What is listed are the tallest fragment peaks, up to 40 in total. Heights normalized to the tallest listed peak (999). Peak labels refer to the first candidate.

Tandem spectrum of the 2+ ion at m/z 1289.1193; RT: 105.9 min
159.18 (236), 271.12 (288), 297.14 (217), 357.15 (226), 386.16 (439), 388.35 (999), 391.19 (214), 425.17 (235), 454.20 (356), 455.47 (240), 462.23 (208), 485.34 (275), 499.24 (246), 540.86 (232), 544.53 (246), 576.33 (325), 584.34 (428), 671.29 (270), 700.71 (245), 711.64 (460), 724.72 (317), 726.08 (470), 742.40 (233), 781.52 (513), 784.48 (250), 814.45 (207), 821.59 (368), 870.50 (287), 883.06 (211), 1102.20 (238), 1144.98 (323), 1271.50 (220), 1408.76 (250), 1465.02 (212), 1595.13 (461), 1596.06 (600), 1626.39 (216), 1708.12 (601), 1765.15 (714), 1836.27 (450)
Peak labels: [(388.35, "y4"), (821.59, "y8"), (1408.76, "y13"), (1595.13, "y15 +AD"), (1708.12, "y16 +I"), (1765.15, "y17 +G"), (883.06, "y17++"), (1836.27, "y18 +A"), (386.16, "b5"), (499.24, "b6 +I"), (671.29, "b8 +GD"), (742.40, "b9 +A"), (870.50, "b11 +AG")]
First choice: AAGGEIGDAAGIADEDLTEAAQYGIAK
Est. probability: 90%
PTMs: none | Calculated mass: 2576.2242 Da | Error: -0.1 ppm | Intensity explained: 41% | Backbone bonds with an ion: 10 of 26 | Protein match: Fructose-bisphosphate aldolase (DR_1589, Q9RU07) | Position in protein: 223-249 | Neutral mass: 2576.224 Da

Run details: Digestion: trypsin. Fragmentation was carried out by HCD. Expect fragment mass errors of up to 0.5 m/z.